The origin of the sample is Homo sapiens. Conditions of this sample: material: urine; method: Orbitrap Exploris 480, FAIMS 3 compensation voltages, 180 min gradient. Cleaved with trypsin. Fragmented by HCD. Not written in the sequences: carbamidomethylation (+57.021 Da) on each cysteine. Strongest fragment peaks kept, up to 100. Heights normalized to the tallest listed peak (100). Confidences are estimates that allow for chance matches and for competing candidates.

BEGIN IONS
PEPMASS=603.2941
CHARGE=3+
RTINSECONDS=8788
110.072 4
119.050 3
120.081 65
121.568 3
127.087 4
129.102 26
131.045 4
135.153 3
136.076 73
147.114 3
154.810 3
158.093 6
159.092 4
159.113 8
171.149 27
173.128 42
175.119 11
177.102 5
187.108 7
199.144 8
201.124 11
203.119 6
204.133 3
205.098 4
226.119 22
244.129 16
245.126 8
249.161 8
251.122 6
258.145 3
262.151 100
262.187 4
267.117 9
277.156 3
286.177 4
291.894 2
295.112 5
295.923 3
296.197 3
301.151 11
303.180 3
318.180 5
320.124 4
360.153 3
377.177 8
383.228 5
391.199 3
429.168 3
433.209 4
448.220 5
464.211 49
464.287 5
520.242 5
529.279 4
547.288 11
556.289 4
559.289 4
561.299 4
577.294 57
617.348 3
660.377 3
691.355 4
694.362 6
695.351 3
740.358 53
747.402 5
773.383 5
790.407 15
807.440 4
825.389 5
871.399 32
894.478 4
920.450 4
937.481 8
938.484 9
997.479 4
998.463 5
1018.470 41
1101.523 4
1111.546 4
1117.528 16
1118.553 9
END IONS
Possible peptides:
1) [Carbamyl]-SLGFDKVFMYLSDSR | 0.90
Mods: carbamylation on the N-terminus
Theoretical neutral mass: 1806.8611 Da
Mass error: -0.3 ppm
Explained intensity: 75%
Backbone bonds with an ion: 13 of 14
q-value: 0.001
Protein: Uromodulin (UMOD, P07911)
Position in protein: 351-365
Protein's organism: Homo sapiens
Measured neutral mass: 1806.860 Da
Order not fixed by the main ion series: D5-K6
Peak annotations: 262.151 y2; 136.076 immonium Y; 120.081 immonium F; 577.294 y5; 740.358 y6; 464.211 y4; 173.128 int(LS-CO); 1018.470 y8; 871.399 y7; 226.119 b2-H2O; 244.129 b2; 1117.528 y9; 790.407 b7; 201.124 int(LS); 175.119 y1; 301.151 b3; 267.117 int(MY-CO); 938.484 b8 isotope; 937.481 b8; 249.161 int(YL-CO); 245.126 y2-NH3; 377.177 y3; 158.093 y1-NH3; 448.220 b4; 177.102 int(GF-CO); 773.383 b7-NH3; 318.180 int(LGF); 295.112 int(MY); 320.124 int(GFD); 131.045 b1; 433.209 int(LGFD); 559.289 y5-H2O; 205.098 int(GF); 920.450 b8-NH3; 391.199 int(FDK); 277.156 int(YL); 360.153 y3-NH3